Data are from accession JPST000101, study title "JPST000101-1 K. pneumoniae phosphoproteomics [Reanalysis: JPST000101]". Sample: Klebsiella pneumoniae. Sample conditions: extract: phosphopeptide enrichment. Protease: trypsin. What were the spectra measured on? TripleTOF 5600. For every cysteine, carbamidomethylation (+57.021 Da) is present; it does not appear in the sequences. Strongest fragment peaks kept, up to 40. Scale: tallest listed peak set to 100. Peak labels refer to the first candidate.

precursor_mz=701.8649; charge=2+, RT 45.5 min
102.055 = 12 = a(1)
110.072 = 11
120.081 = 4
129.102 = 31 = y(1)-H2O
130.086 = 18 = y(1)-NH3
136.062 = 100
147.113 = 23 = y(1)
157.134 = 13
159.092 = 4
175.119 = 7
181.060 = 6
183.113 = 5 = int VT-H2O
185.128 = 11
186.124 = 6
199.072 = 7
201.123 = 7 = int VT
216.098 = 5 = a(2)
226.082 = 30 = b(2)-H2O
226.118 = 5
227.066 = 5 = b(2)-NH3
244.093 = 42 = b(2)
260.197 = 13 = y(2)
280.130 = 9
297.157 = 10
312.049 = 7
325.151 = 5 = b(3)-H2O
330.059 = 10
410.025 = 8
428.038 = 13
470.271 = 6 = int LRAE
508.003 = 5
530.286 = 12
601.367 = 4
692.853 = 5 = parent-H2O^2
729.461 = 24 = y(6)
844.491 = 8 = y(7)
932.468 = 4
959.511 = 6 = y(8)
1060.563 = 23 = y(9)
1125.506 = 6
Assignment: ENVTDDLRAELK (99%)
Mods: none; Molecular formula: C58H99N17O23; Error: +3.8 ppm; Explained intensity: 51%; Cleavages seen: 7 of 11; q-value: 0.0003; Neutral mass: 1401.715 Da; Order taken from the database: E1-N2, L7-E10